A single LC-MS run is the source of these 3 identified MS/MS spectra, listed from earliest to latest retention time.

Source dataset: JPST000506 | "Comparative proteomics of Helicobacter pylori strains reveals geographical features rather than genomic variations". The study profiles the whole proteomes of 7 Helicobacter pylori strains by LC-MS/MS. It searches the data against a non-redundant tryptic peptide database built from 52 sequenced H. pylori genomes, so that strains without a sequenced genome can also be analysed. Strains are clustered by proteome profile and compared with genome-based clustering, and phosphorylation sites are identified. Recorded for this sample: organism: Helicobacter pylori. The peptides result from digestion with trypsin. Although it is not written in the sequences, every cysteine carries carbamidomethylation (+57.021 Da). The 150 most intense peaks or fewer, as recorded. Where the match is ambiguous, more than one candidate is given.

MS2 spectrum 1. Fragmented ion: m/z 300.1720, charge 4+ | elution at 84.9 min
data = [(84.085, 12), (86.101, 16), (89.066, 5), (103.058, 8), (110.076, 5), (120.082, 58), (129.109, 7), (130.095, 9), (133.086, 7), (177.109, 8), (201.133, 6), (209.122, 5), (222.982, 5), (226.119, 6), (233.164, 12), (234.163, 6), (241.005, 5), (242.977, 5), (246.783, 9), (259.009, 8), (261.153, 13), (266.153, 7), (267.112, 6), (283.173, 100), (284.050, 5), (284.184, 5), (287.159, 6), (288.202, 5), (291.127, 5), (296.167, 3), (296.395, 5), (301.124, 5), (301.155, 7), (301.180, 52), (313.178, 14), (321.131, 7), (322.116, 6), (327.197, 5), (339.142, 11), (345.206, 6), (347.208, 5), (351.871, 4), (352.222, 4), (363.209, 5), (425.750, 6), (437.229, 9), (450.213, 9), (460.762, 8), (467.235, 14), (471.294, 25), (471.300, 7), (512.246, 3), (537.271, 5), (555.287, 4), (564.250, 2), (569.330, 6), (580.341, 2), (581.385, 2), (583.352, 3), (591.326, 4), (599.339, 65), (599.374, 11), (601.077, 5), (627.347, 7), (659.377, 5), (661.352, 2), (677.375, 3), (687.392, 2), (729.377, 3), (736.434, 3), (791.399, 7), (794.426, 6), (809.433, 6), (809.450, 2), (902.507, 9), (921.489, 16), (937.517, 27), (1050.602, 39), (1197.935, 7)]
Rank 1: FLSNHKPINK
Conf.: probable
Could also be: none found
Formula: C55H88N16O14
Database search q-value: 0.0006
Observed mass: 1196.659 Da
Annotated peaks: 120.082 = imm F; 233.164 = a2; 261.153 = y2; 313.178 = b8+++; 321.131 = internal SNH-H2O; 339.142 = internal SNH; 363.209 = internal HKP; 425.750 = y7++; 460.762 = b8-NH3++; 467.235 = internal SNHK; 471.294 = y4; 599.339 = precursor++; 599.374 = y5; 736.434 = y6; 937.517 = b8; 1050.602 = y9

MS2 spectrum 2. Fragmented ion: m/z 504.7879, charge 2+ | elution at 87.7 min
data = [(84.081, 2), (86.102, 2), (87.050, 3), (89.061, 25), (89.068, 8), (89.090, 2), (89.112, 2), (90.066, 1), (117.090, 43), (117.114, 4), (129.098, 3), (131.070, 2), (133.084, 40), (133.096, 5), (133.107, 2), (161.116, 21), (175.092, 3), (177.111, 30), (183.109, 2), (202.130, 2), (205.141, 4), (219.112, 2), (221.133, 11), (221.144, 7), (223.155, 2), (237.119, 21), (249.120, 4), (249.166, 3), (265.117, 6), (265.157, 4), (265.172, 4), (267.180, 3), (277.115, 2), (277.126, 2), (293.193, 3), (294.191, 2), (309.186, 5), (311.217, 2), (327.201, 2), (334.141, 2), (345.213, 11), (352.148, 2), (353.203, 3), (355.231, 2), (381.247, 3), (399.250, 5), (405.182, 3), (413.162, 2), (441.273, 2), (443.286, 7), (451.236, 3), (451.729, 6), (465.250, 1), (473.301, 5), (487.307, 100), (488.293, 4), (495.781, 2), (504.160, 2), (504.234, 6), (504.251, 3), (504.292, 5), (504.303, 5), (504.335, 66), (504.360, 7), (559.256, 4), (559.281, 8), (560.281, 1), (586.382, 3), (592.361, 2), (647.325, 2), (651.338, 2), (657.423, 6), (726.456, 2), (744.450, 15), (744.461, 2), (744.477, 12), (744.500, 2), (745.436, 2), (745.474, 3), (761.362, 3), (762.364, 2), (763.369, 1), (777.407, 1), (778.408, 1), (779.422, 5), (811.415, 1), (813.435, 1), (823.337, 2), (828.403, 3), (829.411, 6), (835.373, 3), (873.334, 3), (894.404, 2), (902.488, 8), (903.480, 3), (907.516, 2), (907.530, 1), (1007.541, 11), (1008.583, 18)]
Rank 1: TYSAIKPTK
Conf.: probable
Could also be: none found
Formula: C46H77N11O14
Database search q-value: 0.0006
Observed mass: 1007.561 Da
Annotated peaks: 84.081 = imm K-NH3; 237.119 = a2; 265.117 = b2; 327.201 = y3-H2O; 334.141 = b3-H2O; 345.213 = y3; 352.148 = b3; 405.182 = b4-H2O; 473.301 = y4; 495.781 = precursor-H2O++; 586.382 = y5; 647.325 = b6-NH3; 657.423 = y6; 726.456 = y7-H2O; 744.461 = y7; 907.516 = y8

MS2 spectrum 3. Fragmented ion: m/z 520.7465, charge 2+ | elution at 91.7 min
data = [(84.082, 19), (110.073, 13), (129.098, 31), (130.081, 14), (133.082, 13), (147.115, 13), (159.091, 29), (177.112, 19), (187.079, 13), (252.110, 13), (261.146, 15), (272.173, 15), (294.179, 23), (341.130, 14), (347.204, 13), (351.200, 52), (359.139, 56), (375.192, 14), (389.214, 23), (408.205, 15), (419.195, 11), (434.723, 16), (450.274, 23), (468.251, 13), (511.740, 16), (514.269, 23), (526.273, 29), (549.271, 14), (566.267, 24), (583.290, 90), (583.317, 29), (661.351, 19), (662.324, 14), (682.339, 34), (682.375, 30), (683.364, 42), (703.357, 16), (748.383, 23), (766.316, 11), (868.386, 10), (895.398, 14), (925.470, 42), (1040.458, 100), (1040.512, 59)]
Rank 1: DGWVGHNQK
Conf.: confident
Could also be: none found
Formula: C45H65N15O14
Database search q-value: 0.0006
Observed mass: 1039.478 Da
Annotated peaks: 84.082 = imm K-NH3; 110.073 = imm H; 147.115 = y1; 159.091 = imm W; 341.130 = b3-H2O; 359.139 = b3; 389.214 = y3; 434.723 = y7++; 511.740 = precursor-H2O++; 526.273 = y4; 566.267 = y5-NH3; 583.290 = y5; 682.375 = y6; 766.316 = b7; 925.470 = y8